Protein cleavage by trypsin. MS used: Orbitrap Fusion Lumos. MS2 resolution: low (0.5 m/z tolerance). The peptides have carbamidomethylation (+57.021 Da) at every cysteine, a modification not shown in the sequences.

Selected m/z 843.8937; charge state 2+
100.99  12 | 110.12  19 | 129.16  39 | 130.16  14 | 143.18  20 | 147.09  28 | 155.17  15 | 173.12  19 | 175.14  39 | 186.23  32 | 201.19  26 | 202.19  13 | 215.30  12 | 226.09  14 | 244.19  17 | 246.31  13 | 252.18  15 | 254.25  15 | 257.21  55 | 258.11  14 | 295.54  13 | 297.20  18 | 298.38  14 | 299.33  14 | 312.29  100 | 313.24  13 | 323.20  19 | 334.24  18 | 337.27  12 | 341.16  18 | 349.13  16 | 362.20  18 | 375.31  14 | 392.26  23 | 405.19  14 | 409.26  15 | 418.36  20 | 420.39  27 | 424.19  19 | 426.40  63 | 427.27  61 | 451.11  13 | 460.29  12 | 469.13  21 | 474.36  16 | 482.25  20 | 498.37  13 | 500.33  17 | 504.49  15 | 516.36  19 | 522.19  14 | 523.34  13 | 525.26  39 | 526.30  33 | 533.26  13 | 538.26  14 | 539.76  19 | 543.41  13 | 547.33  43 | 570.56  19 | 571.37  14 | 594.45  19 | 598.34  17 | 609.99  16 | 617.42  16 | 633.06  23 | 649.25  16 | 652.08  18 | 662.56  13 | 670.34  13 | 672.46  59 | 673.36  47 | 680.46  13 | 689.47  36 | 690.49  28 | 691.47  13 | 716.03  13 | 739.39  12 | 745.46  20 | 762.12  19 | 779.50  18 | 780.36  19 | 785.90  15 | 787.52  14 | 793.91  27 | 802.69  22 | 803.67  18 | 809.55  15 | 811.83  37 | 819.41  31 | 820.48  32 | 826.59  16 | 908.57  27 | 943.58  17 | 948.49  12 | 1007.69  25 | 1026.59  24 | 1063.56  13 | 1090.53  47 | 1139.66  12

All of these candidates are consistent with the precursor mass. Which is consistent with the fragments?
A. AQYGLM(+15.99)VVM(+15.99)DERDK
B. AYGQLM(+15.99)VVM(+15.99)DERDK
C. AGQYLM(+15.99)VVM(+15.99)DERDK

AGQYLM(+15.99)VVM(+15.99)DERDK, choice C.

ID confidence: 99%
Identified fragments:
129.16 → b2
147.09 → y1
244.19 → y2-18
257.21 → b3
392.26 → a4
418.36 → y3
420.39 → b4
504.49 → y8^2
516.36 → b5-17
533.26 → b5
547.33 → y4
662.56 → y5 or b6-18
680.46 → b6
716.03 → y11^2
779.50 → b7
809.55 → y6
908.57 → y7
1007.69 → y8 or b9-18